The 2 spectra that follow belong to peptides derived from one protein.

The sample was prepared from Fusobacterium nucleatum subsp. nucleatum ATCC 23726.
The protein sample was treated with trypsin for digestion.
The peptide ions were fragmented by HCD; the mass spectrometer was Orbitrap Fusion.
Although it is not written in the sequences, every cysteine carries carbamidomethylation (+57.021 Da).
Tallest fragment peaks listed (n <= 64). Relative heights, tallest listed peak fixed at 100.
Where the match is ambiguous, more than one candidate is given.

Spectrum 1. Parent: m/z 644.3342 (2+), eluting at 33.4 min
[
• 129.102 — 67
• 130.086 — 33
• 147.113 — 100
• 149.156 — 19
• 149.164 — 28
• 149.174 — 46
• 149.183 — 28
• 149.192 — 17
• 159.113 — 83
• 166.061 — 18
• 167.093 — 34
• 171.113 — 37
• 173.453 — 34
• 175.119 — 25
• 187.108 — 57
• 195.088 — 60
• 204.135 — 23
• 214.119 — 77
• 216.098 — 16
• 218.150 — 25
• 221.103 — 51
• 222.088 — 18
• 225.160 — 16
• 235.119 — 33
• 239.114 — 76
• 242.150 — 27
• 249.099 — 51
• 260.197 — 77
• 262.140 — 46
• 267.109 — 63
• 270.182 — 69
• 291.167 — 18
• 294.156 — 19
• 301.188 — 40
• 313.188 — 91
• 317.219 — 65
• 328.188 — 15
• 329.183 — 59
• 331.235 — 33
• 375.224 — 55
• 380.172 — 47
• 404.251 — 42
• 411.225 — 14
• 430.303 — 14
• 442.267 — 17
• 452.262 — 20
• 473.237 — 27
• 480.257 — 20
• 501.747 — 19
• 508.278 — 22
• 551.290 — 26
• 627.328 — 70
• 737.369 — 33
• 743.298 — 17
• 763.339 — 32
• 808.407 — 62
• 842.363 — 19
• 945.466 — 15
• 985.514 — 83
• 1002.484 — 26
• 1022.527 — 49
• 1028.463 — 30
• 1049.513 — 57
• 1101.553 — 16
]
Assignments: 129.102 y_1-H2O, 130.086 y_1-NH3, 147.113 y_1, 159.113 a_2, 187.108 b_2, 260.197 y_2, 294.156 int. VGH, 375.224 y_3, 452.262 a_5, 473.237 y_9 2+, 480.257 b_5, 501.747 y_10 2+, 551.290 b_6, 737.369 y_7, 808.407 y_8, 945.466 y_9, 1002.484 y_10, 1028.463 b_11, 1101.553 y_11
Assignment: SVVGHASSSTDLK, almost certain

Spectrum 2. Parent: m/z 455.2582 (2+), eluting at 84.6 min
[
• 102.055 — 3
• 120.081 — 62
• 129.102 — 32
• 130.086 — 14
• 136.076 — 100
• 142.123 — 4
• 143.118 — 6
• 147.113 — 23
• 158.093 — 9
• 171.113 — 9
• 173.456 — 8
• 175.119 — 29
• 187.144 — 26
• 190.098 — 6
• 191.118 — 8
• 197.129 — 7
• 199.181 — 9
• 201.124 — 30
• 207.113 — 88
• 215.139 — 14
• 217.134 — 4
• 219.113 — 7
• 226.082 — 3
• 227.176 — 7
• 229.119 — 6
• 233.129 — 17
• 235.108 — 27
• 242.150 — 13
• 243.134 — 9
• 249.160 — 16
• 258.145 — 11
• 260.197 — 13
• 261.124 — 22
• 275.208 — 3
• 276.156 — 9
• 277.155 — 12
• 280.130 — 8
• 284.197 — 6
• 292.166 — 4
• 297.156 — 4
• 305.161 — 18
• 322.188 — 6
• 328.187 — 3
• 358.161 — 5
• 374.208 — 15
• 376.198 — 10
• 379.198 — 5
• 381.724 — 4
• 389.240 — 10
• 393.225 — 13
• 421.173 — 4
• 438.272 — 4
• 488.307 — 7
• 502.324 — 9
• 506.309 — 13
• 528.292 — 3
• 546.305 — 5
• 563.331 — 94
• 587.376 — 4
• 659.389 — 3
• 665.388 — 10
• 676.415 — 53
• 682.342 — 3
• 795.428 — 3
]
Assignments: 102.055 imm. E, 120.081 imm. F, 129.102 y_1-H2O, 130.086 y_1-NH3, 136.076 imm. Y, 147.113 y_1, 217.134 a_2, 258.145 y_2-H2O, 276.156 y_2, 374.208 int. PYL, 381.724 y_6 2+, 389.240 y_3, 502.324 y_4, 665.388 y_5
Assignment: FPYLLEK, almost certain
Probable co-eluting peptide: AYIGLAFR/2 at m/z 455.76, with 175.119 y_1, 235.108 b_2, 322.188 y_2, 393.225 y_3, 506.309 y_4, 563.331 y_5, 676.415 y_6

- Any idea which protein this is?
  Type I site-specific deoxyribonuclease, HsdR family (hsdR, D5RDS3).

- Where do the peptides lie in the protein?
  SVVGHASSSTDLK (386-398), FPYLLEK (415-421).

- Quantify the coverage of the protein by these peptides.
  Coverage: 20 of 993 residues, 2%.